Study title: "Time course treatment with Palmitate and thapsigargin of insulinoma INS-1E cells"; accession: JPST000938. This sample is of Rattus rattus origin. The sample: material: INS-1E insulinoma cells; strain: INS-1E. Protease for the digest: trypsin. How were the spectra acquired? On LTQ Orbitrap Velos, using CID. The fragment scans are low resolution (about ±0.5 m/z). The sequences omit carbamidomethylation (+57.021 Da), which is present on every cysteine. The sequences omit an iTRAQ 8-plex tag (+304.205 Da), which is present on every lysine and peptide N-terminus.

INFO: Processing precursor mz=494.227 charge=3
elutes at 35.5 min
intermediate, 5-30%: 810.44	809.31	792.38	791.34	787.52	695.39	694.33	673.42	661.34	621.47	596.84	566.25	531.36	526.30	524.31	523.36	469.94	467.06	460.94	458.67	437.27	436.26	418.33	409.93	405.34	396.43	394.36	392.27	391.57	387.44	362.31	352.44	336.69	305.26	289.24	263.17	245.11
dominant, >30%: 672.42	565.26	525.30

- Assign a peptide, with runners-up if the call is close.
  GYFDEEM(+15.99)NR - 99%

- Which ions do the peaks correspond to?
  289.24 -> y2; 362.31 -> b1; 394.36 -> b4++; 405.34 -> y6++; 418.33 -> y3-H2O; 436.26 -> y3; 437.27 -> y3 iso1; 458.67 -> b5++; 523.36 -> b6++; 525.30 -> b2; 526.30 -> b2 iso1; 565.26 -> y4; 566.25 -> y4 iso1; 596.84 -> b7++; 672.42 -> b3; 673.42 -> b3 iso1; 694.33 -> y5; 695.39 -> y5 iso1; 787.52 -> b4; 791.34 -> y6-H2O; 792.38 -> y6-NH3; 809.31 -> y6; 810.44 -> y6 iso1

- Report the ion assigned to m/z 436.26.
  m/z 436.26: y3, the last 3 residues (MNR), charge 1+.

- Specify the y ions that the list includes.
  y2, y3, y4, y5 and y6.